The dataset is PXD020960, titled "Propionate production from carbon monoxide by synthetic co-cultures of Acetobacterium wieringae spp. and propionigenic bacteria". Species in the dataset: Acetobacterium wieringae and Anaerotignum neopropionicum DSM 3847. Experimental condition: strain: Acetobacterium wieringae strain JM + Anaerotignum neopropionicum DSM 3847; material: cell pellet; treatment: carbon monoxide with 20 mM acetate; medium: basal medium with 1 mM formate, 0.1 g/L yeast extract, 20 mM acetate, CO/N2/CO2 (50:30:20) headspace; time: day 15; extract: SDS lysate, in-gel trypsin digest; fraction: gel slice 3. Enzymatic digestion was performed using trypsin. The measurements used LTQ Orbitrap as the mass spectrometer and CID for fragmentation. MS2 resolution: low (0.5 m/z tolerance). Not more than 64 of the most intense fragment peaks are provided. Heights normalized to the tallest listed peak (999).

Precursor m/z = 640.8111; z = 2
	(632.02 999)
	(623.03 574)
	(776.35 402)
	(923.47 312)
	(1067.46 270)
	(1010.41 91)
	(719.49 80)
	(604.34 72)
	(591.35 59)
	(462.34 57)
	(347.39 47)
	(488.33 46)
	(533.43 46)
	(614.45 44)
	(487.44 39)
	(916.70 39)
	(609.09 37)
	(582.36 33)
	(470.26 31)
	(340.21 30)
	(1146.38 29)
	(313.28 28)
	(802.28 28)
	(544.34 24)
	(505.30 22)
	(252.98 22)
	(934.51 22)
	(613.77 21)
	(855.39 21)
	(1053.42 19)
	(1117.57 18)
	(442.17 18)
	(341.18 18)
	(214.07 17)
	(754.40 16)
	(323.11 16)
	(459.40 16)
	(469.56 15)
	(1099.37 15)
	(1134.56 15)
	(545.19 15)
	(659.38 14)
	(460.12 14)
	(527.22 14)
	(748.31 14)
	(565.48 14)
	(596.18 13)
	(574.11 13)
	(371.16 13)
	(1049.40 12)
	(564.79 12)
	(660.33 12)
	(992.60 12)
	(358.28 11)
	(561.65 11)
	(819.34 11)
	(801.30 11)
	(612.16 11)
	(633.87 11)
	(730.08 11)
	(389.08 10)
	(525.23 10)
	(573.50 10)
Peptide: VNGSFGDAADSIK
Confidence in the match: confident
PTMs: none
Molecular formula: C54H85N15O21
Precursor error: +2.5 ppm
Bond coverage: 10 of 12
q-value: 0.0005
Protein: NMT1/THI5 like protein (CLNEO_06100, A0A136WJ87)
Location: 186-198
Species: Anaerotignum neopropionicum
Fragment assignments: 252.98 -> b3-H2O, 340.21 -> b4-H2O, 347.39 -> y3, 462.34 -> y4, 487.44 -> b5-H2O, 488.33 -> b5-NH3, 505.30 -> b5, 533.43 -> y5, 544.34 -> b6-H2O, 582.36 -> y12-H2O²⁺, 591.35 -> y12²⁺, 604.34 -> y6, 632.02 -> precursor-H2O²⁺, 719.49 -> y7, 776.35 -> y8, 802.28 -> b9-NH3, 923.47 -> y9, 934.51 -> b10, 1010.41 -> y10, 1067.46 -> y11